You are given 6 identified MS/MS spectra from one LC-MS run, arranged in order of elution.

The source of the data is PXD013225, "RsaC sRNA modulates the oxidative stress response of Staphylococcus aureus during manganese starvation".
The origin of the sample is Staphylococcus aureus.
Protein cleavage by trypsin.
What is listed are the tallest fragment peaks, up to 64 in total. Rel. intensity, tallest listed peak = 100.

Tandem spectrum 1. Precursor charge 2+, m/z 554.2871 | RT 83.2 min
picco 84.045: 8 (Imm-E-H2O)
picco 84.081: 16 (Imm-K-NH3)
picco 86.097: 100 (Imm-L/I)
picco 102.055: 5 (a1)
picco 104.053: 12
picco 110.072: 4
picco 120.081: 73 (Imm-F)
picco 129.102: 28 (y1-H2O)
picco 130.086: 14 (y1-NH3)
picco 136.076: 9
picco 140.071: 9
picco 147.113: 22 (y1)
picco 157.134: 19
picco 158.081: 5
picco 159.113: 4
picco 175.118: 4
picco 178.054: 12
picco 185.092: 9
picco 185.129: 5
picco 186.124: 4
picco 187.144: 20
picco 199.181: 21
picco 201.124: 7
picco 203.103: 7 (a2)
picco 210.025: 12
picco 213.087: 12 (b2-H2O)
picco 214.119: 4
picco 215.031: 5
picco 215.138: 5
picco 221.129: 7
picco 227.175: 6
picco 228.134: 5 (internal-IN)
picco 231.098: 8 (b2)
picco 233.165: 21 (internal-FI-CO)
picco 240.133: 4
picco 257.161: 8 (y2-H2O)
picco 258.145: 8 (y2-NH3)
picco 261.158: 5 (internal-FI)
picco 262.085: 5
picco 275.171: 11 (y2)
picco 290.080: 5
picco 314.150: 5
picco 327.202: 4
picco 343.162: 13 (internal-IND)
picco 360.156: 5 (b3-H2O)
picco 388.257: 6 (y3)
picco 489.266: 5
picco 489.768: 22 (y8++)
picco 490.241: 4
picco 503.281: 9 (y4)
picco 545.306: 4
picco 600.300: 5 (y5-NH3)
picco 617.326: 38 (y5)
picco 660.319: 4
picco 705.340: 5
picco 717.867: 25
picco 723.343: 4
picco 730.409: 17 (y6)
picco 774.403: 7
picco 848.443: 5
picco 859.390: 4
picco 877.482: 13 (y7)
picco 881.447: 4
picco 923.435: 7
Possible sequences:
  ETFINDIQK (confident, 99%)

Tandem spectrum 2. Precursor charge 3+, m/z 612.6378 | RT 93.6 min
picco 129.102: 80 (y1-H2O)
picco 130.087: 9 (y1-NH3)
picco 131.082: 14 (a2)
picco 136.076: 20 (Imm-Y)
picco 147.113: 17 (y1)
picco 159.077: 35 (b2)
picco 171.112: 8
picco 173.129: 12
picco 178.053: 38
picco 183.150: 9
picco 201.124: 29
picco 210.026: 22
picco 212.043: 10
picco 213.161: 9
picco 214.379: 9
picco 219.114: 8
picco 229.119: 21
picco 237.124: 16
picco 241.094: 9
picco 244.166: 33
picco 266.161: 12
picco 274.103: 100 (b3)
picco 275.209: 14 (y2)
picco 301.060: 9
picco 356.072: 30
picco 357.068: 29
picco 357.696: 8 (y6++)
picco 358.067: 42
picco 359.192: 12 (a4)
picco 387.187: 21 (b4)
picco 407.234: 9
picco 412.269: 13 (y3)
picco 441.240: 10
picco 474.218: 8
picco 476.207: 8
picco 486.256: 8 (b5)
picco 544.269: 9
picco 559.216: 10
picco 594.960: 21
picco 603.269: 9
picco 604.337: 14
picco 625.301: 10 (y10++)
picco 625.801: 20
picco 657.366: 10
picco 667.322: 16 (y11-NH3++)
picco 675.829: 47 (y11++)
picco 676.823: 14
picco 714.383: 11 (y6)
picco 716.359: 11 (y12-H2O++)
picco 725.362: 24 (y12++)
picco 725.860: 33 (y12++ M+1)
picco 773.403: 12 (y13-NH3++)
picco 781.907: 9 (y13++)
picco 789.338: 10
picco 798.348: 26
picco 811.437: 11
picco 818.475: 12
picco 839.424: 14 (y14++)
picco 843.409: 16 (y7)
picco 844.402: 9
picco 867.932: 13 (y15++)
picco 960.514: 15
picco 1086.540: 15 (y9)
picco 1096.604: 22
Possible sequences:
  TGDLVTYDKENGMHKK (confident, 99%)

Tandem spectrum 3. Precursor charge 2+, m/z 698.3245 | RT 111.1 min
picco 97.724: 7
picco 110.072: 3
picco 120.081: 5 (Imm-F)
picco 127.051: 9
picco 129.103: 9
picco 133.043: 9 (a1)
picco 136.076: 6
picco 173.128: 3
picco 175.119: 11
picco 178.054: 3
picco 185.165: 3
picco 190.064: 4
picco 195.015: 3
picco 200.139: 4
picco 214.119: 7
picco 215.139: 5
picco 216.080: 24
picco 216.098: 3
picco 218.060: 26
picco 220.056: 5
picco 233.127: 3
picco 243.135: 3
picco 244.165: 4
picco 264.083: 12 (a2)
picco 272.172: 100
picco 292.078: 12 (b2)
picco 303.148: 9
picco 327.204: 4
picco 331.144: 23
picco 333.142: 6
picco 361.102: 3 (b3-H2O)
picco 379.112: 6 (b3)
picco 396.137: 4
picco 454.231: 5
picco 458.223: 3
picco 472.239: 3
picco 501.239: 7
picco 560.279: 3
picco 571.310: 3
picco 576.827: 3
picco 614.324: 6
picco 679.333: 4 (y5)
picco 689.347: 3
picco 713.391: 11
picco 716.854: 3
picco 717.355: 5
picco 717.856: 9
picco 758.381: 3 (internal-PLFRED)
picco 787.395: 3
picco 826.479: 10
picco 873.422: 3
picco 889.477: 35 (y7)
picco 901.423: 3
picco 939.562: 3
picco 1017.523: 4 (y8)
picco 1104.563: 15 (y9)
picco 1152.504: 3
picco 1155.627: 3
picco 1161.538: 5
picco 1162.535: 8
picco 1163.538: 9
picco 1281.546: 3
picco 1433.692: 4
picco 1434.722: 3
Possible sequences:
  C[Carbamidomethyl]MSQPLFREDI (probable, 90%)
Further peaks fit a co-eluting peptide: AAVDTLIVIPNDR (2+), giving y1 175.12, b5 458.22, y4 501.24, b6 571.31, y5 614.32, y6 713.39, y7 826.48, y8 939.56, y10 1155.63

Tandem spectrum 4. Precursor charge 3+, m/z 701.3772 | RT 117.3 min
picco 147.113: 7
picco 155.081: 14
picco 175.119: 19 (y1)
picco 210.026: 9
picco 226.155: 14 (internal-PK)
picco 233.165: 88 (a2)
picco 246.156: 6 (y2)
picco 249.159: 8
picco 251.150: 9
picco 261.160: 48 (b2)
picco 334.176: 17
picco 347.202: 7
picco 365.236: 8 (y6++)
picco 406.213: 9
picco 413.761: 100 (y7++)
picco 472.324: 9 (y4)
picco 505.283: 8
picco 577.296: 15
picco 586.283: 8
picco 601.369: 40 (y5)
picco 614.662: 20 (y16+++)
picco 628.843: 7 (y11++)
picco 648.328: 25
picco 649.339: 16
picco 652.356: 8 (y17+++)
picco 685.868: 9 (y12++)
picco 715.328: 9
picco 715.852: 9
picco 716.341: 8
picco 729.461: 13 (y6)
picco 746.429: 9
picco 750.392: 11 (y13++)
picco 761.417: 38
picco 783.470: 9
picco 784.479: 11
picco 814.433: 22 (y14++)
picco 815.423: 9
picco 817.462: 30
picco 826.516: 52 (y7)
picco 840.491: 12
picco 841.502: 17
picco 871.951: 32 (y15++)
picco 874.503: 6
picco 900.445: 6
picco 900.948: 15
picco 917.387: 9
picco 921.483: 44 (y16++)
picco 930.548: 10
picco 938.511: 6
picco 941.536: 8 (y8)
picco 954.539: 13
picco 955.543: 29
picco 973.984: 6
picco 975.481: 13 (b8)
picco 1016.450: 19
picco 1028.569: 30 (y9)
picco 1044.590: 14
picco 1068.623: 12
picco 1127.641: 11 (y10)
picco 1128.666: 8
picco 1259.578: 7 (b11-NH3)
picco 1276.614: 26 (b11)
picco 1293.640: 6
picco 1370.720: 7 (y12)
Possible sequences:
  FIVDKENEVSDPKELIAR (confident, 99%)

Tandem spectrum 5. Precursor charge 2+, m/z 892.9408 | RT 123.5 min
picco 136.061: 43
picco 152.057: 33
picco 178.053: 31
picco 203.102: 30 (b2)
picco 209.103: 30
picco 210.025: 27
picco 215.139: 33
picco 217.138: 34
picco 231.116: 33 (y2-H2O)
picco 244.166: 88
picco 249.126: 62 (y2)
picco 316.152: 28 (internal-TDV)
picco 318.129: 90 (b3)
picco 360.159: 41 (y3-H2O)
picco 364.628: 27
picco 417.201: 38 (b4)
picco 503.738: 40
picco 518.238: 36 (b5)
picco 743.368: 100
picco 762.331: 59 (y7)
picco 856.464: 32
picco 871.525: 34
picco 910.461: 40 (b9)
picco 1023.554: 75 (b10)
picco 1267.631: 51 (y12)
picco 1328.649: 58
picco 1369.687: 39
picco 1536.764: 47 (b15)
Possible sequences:
  TTDVTGVVHLPEGTEMV (probable, 90%)

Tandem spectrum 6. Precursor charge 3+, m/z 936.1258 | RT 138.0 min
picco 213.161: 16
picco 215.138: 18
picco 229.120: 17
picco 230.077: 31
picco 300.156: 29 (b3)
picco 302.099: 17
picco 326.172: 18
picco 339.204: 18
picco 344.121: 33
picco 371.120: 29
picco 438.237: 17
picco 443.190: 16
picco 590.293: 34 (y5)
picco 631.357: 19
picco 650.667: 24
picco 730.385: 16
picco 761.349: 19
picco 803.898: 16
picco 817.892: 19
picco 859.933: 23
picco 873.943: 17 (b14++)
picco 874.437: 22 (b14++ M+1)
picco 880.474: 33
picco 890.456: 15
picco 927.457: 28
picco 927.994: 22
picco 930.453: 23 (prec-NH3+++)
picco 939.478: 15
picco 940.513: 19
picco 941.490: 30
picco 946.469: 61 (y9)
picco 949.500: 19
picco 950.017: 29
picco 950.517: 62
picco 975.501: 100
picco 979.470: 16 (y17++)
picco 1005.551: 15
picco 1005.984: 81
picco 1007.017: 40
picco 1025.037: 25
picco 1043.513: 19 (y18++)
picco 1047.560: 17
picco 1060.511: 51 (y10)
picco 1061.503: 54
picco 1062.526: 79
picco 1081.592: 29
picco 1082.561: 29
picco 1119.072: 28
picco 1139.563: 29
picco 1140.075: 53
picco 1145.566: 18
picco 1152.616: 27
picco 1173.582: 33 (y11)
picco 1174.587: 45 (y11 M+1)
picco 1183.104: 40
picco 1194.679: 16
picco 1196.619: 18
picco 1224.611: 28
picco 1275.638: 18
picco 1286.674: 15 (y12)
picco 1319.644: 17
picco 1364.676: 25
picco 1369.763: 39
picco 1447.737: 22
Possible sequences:
  GLEYEEKRQEEELLNGGEIGQETR (probable, 90%)